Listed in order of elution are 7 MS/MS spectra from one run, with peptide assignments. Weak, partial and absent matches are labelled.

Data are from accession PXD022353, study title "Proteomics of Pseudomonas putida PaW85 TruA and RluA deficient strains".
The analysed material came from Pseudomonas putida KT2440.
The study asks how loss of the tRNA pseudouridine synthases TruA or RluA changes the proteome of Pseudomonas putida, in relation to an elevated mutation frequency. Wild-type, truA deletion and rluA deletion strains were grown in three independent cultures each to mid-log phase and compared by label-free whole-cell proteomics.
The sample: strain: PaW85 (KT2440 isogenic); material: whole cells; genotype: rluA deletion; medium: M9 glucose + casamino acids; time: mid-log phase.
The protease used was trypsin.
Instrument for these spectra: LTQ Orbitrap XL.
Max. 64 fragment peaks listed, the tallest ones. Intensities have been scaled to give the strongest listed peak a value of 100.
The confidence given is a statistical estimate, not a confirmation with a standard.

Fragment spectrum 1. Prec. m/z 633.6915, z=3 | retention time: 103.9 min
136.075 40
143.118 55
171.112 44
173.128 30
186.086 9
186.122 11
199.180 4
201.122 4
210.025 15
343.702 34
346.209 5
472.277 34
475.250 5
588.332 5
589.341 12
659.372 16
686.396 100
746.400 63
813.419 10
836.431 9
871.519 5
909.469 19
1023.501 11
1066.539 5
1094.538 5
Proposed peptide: RKGDNLELTGKPPFAVR at M+1 (good)
Cleavages seen: 4 of 16
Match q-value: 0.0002
Organism: Pseudomonas putida
Annotated peaks: 343.702 [y6++]; 589.341 [y5]; 686.396 [y6]; 813.419 [b7]; 871.519 [y8]; 909.469 [b8-NH3]

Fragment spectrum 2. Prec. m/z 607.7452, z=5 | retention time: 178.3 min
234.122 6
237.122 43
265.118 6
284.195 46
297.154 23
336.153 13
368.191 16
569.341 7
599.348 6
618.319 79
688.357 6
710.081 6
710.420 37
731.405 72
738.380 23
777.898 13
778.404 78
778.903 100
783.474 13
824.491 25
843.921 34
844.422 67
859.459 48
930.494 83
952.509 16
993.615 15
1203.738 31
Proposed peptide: TYAVVATAEPAQAIAASSKPLPITLTAHLK at M+1 (good)
Cleavages seen: 8 of 29
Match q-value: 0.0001
Organism: Pseudomonas putida
Annotated peaks: 237.122 [a2]; 265.118 [b2]; 336.153 [b3]; 569.341 [y5]; 688.357 [b7-H2O]; 710.081 [y21+++]; 710.420 [y21+++ isotope]; 783.474 [y7]; 824.491 [y16++]; 993.615 [y9]; 1203.738 [y11]

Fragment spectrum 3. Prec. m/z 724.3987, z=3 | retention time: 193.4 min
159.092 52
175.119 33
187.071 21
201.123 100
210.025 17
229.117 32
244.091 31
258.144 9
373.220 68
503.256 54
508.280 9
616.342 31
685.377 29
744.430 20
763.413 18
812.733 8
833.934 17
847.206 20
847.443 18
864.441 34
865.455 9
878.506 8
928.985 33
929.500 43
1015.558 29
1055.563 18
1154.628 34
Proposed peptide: RATGLWLGEAVHFVEKVEK at M+2 (good)
Cleavages seen: 5 of 18
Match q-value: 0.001
Organism: Pseudomonas putida
Annotated peaks: 159.092 [W immonium]; 258.144 [y2-H2O]; 508.280 [y8++]; 685.377 [b6]; 833.934 [b15++]; 878.506 [y7]; 1015.558 [y8]; 1055.563 [b10]; 1154.628 [b11]

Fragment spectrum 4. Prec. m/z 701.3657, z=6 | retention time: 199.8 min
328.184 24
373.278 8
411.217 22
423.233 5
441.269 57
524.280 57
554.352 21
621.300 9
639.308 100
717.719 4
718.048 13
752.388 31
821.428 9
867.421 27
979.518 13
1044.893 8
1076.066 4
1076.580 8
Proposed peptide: GHQAAKLDPLGLWQRPAPVDLSINHYGLTNADLDTTFR at M+2 (tentative)
Annotated peaks: 328.184 [internal-VDL]; 411.217 [b8++]; 423.233 [y3]; 524.280 [y4]; 621.300 [y5-H2O]; 639.308 [y5]; 717.719 [b20+++]; 718.048 [b20+++ isotope]; 752.388 [y6]; 821.428 [b8]; 867.421 [y7]; 1076.066 [b20++]

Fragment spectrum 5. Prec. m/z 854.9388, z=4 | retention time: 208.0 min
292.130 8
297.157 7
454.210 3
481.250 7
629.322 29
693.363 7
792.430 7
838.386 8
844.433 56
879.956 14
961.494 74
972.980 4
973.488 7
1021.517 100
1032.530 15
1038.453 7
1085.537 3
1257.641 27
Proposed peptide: ATGEGNLVLVYQQPWAPEVRPVQTFDC(cam)AIR at M+2 (tentative)
Annotated peaks: 292.130 [internal-YQ]; 844.433 [y14++]; 879.956 [y15++]; 972.980 [y16++]; 973.488 [y16++ isotope]; 1021.517 [y17++]; 1085.537 [y18++]

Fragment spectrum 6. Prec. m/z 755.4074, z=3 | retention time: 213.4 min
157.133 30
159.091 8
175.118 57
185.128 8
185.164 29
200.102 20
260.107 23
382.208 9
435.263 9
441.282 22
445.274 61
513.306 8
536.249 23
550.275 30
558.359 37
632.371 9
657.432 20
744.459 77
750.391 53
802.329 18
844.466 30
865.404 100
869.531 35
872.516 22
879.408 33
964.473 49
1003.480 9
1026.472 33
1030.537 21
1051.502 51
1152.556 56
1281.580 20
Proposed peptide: AQKIPFIALETSVDTIEMTR at M+1 (firm)
Cleavages seen: 11 of 19
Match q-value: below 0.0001
Organism: Pseudomonas putida
Annotated peaks: 157.133 [internal-IA-CO]; 175.118 [y1]; 185.128 [internal-IA]; 200.102 [b2]; 435.263 [b8++]; 441.282 [b4]; 536.249 [y4]; 750.391 [y6]; 865.404 [y7]; 869.531 [b8]; 964.473 [y8]; 1051.502 [y9]; 1152.556 [y10]; 1281.580 [y11]

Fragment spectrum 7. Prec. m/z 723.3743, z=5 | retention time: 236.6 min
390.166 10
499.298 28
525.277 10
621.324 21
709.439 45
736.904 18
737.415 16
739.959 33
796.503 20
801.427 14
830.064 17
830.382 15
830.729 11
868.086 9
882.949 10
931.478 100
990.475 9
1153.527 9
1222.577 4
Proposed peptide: IVPLWQGPGWNADMALPYEALDAQHQPLPVQR at M+2 (tentative)
Annotated peaks: 390.166 [internal-PYE]; 499.298 [y4]; 621.324 [y16+++]; 709.439 [y6]; 736.904 [y13++]; 801.427 [y14++]; 882.949 [y15++]; 931.478 [y16++]